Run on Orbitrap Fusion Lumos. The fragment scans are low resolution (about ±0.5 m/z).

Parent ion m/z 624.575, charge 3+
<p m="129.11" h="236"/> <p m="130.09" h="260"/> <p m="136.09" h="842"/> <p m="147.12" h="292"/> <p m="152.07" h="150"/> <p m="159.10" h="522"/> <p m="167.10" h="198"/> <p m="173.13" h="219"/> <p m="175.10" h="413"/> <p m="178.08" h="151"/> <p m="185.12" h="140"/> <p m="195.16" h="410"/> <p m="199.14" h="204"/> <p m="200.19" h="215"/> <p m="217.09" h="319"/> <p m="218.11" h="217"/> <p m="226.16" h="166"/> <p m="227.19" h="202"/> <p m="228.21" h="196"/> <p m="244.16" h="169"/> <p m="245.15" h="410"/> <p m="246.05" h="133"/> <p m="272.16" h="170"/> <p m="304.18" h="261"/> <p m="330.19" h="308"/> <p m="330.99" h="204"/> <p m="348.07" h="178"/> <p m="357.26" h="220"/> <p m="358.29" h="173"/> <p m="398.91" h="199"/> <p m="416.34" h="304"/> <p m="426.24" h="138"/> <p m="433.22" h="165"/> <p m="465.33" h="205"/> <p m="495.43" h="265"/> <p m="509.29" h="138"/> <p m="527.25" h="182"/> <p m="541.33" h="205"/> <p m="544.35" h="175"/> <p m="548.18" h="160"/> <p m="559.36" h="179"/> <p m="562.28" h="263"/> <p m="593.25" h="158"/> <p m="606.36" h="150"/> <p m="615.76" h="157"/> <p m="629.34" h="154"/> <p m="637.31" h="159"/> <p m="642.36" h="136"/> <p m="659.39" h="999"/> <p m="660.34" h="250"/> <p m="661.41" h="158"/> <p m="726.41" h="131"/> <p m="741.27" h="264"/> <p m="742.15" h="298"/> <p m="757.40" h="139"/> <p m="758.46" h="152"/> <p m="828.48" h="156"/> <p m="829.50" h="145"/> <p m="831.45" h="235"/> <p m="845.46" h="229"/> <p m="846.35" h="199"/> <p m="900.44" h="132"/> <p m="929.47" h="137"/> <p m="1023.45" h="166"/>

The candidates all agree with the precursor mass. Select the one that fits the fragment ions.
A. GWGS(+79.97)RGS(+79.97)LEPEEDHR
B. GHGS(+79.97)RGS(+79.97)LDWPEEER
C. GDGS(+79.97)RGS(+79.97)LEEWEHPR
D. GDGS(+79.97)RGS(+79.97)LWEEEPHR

B fits best. b and y ions that find a matching peak: 2 for A, 9 for B, 6 for C and 5 for D.

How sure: very high, 99%
Assignments:
659.39 → y5
159.10 → imm(W)
175.10 → y1
195.16 → b2
217.09 → y3(2+)
330.19 → y5(2+)
562.28 → y4
304.18 → y2
660.34 → y5 isotope
845.46 → y6
465.33 → b9-H3PO4(2+)
167.10 → a2
433.22 → y3
642.36 → y5-NH3